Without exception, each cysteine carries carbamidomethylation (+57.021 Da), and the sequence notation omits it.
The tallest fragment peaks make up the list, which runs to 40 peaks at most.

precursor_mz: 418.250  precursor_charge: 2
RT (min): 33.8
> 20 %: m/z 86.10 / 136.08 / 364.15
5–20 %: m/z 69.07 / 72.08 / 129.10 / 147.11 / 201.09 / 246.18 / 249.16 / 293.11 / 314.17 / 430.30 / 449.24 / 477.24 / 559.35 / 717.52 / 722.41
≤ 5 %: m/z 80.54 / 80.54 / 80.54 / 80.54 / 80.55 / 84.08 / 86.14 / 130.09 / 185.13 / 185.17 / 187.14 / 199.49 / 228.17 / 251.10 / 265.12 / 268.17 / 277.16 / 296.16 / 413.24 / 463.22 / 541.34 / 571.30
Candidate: IYEAIVK
How sure: confident
Formula: C40H66N8O11
Theoretical neutral mass: 834.4851 Da
Matched intensity: 89%
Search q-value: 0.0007
Protein: DNA-directed RNA polymerase subunit beta (rpoB, A0A0B7GX19)
Residues the ladder does not order: none
Fragment ions:
immonium L/I	86.10
immonium Y	136.08
internal-YEA	364.15
y6	722.41
a2	249.16
y5	559.35
y2	246.18
internal-YE	293.11
internal-EAI	314.17
immonium V	72.08
y1	147.11
y4	430.30
internal-EA	201.09
a4	449.24
y1-H2O	129.10
b4	477.24
y5-H2O	541.34
immonium K-NH3	84.08
y1-NH3	130.09
b2	277.16
internal-AI	185.13
internal-YE-CO	265.12
y2-H2O	228.17
internal-EAI-H2O	296.16
internal-EAIV	413.24

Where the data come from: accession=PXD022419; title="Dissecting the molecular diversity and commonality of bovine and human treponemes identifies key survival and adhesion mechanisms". Sample details: organism: Treponema phagedenis; material: cell pellet. The digesting enzyme was trypsin. The mass spectrometer used for acquisition was Q Exactive.